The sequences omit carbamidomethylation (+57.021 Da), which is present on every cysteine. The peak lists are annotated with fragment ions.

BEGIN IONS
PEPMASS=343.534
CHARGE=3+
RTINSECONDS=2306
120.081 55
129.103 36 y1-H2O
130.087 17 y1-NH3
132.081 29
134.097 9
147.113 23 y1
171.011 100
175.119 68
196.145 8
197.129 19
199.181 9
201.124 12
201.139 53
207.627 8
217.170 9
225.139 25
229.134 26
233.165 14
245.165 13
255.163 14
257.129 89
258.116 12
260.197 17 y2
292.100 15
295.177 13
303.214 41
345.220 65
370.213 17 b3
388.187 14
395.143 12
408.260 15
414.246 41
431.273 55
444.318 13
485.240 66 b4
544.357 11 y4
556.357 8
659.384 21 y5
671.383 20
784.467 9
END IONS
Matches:
1. QQLDRQIK [98%]
Modifications: none
Calculated monoisotopic mass: 1027.5774 Da
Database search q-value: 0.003
Peptide ends: one end was not made by the enzyme
Residues the ladder does not order: Q1-L3, R5-Q6

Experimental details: Conditions of this sample: material: SDS-PAGE gel band of immunoprecipitate; treatment: immunoprecipitation with monoclonal antibody; extract: antibody pull-down, in-gel digest. enzyme=trypsin. These are HCD spectra.